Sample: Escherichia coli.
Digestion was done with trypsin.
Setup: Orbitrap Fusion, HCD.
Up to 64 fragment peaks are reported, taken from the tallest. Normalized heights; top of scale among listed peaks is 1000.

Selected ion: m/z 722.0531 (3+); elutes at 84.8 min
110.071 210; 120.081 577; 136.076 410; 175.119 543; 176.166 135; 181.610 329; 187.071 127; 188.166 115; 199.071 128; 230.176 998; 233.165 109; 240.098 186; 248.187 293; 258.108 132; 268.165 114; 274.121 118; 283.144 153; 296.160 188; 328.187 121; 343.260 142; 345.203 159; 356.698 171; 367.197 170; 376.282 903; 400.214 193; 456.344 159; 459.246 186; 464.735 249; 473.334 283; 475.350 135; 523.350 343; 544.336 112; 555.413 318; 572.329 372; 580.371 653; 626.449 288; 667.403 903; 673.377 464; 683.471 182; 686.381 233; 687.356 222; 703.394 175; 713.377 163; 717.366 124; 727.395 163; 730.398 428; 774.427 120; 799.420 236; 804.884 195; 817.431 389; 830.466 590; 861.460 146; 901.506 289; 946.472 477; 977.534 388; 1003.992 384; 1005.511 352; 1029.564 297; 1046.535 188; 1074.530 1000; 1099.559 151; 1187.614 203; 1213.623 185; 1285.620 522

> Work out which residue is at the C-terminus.
Residue: lysine (K).

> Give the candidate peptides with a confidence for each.
(tmt)-DNLTGSEQIFYSGFK(tmt) (99%)

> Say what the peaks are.
1074.53	b8
376.28	y1
667.40	y4
580.37	y3
830.47	y5
120.08	imm F
946.47	b7
673.38	b4
730.40	b5
136.08	imm Y
817.43	b6
977.53	y6
572.33	b3
523.35	y2
799.42	b6-H2O
1187.61	b9
1046.54	a8
240.10	int EQ-H2O
459.25	b2
713.38	b5-NH3
345.20	b1
258.11	int EQ
544.34	a3